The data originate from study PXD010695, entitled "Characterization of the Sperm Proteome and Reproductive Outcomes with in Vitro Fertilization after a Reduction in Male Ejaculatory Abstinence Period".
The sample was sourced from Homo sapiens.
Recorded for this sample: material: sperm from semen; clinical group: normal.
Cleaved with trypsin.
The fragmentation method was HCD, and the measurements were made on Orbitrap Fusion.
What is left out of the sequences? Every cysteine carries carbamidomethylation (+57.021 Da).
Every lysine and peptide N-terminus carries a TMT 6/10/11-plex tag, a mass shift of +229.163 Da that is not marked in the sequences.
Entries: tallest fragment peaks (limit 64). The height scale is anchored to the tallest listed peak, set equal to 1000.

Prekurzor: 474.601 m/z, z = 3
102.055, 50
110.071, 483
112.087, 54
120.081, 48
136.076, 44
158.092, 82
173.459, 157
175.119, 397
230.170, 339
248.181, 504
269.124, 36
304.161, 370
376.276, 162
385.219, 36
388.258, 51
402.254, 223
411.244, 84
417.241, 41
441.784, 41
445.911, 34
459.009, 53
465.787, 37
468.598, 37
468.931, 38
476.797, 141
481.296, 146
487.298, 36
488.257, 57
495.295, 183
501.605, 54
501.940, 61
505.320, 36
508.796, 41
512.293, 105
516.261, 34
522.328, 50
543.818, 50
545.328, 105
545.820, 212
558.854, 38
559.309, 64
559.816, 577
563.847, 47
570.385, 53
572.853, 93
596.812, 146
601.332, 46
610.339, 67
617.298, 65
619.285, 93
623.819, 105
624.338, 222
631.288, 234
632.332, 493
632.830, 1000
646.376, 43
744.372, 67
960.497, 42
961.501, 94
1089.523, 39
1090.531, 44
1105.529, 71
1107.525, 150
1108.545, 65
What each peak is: y1+ +R = 175.12 | y2+ +E = 304.16 | y4+ +WE = 619.29 | b3++ +SKE = 402.25 | b4++ +W = 495.30 | b5++ +E = 559.82 | b6++ +E = 624.34 | y1-NH3+ = 158.09 | p-H2O+++ = 468.60 | imm E = 102.06 | imm R-NH3 = 112.09 | tag ion = 230.17 | p-H2O+++ isotope = 468.93
Interpretation: SKEWEER, probability 80%; alternatively none of these, probability 20%
Measured neutral mass: 1420.781 Da